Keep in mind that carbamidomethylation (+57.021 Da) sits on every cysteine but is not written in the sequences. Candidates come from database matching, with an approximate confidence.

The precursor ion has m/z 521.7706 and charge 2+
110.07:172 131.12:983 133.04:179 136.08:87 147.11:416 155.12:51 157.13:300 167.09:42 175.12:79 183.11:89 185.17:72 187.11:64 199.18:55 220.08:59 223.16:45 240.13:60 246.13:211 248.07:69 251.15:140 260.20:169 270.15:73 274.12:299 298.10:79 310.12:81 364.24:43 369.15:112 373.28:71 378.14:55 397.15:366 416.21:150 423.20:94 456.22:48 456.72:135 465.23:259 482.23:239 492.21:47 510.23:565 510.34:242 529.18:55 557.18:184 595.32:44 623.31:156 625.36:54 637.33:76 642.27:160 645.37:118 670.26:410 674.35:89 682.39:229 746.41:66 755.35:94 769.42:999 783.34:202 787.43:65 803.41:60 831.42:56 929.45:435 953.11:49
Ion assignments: immonium H (110.07), immonium C(cam) (133.04), y1+ (147.11), int. CS-CO (220.08), int. HI-CO (223.16), a2+ (246.13), int. CS (248.07), int. HI (251.15), y2+ (260.20), b2+ (274.12), int. GDH (310.12), int. HIL (364.24), y3+ (373.28), int. SGDH (397.15), int. GDHI (423.20), y8-H2O++ (456.22), y8-NH3++ (456.72), y8++ (465.23), y4+ (510.34), y5+ (625.36), a6+ (642.27), b6+ (670.26), y6+ (682.39), y7+ (769.42), y8+ (929.45)
Leading candidate: LCSGDHILK, confident, 99%
Mods: only the fixed ones | Monoisotopic mass: 1041.5277 Da | Precursor error: -1.0 ppm | Bond coverage: 8 of 8 | Protein: Multiple PDZ domain protein (MPDZ, O75970) | Residues the ladder does not order: none

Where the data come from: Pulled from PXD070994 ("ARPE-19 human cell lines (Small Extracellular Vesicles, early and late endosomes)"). The sample was prepared from Homo sapiens. Sample conditions: strain: ARPE-19; material: late endosomes; genotype: wild type. The digesting enzyme was trypsin. Instrument of acquisition: Q Exactive HF.